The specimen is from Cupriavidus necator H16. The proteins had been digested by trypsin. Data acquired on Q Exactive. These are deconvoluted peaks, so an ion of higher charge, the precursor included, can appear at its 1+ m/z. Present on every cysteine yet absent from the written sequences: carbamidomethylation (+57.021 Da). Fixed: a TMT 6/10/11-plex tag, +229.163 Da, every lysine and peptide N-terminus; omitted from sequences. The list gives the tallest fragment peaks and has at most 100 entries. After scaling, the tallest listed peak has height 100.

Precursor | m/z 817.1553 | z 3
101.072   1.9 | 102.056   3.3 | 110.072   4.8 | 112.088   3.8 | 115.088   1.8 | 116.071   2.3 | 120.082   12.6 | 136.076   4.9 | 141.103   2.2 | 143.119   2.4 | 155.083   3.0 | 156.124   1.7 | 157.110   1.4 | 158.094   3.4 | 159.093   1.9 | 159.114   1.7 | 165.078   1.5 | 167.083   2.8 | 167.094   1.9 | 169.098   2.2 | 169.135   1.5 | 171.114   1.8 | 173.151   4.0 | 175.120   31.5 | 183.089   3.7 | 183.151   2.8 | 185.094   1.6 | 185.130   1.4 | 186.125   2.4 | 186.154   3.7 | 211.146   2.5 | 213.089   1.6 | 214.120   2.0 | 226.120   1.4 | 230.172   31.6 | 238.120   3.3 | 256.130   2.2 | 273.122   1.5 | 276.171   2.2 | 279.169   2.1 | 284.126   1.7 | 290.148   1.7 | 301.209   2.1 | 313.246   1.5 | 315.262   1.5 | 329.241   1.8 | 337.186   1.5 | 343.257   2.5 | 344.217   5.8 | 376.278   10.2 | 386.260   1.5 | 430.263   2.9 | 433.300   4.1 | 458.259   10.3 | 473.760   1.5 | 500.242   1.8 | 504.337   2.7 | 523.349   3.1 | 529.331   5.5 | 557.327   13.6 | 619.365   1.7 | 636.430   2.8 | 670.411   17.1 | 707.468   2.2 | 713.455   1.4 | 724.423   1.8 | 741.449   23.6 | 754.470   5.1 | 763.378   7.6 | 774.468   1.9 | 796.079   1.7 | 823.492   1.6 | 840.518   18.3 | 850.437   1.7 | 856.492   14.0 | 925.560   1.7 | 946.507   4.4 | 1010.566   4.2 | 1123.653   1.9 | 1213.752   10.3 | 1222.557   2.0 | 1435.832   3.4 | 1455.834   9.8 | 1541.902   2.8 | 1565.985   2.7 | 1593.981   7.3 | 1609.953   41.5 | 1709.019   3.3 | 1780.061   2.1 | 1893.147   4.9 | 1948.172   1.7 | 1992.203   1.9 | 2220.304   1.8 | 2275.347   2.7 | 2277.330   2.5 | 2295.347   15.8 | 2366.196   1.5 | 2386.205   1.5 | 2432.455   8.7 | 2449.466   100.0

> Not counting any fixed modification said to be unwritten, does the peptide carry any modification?
No, nothing to report.

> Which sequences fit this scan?
NNVLAVPGLEKPASVLVDR
Confidence in the match: 99%
Competing matches: none in contention

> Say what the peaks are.
immonium E: 102.056
immonium R-NH3: 112.088
y1-H2O: 157.110
y1-NH3: 158.094
y1: 175.120
intact tag: 230.172
int. PAS-H2O: 238.120
int. PAS: 256.130
y2-NH3: 273.122
y2: 290.148
b1: 344.217
a2: 430.263
b2: 458.259
a3: 529.331
b3: 557.327
b4: 670.411
a5: 713.455
b5-NH3: 724.423
b5: 741.449
int. PGLEK: 754.470
b6-NH3: 823.492
b6: 840.518
y8: 856.492
y9: 1213.752
a11: 1565.985
b11: 1593.981
y13: 1609.953
y14: 1709.019
y15: 1780.061
y16: 1893.147
b15: 1948.172
y17: 1992.203
b18: 2275.347
p: 2449.466

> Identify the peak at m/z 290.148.
The peak at m/z 290.148 is the ion y2, which here means the last 2 residues (DR), charge 1+.

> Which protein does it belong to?
Penicillin G acylase (H16_B2499, Q0JY93), residues 30 to 48.